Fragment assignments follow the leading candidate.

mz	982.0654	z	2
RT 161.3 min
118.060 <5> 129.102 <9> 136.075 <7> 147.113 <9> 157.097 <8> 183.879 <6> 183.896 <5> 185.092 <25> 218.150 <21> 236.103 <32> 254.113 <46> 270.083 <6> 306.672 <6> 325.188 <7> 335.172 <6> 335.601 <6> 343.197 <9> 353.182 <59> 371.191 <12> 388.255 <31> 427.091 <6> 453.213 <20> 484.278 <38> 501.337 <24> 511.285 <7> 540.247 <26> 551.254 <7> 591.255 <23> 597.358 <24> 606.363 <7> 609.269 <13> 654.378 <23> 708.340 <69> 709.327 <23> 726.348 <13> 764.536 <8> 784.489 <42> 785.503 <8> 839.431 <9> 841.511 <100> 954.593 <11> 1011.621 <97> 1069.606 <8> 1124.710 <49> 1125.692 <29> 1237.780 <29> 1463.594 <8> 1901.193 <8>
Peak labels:
841.511: y9
1011.621: y11
708.340: b7-H2O
1124.710: y12
784.489: y8
484.278: int. PSSVI
388.255: y4
1237.780: y13
540.247: b5
185.092: int. PS
597.358: int. PSSVII
501.337: y5
218.150: y2
453.213: b4
609.269: b6-H2O
726.348: b7
371.191: int. PSSV
954.593: y10
129.102: y1-H2O
839.431: b8
147.113: y1
157.097: int. PS-CO
325.188: int. GLGP
Call: C[Pyro-carbamidomethyl]VLPSSVIIGLGPSVLGLAK (moderate)

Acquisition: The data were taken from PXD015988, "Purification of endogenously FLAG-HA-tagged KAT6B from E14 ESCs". The specimen is from Mus musculus. Recorded for this sample: strain: E14 embryonic stem cells; material: nuclear extract; genotype: endogenous N-terminal FLAG-HA-tagged Kat6b; treatment: FLAG affinity purification, bait KAT6B; extract: anti-FLAG pull-down eluate, in-gel trypsin digest. The proteins had been digested by trypsin. MS instrument: Orbitrap Fusion Lumos | fragmentation: HCD.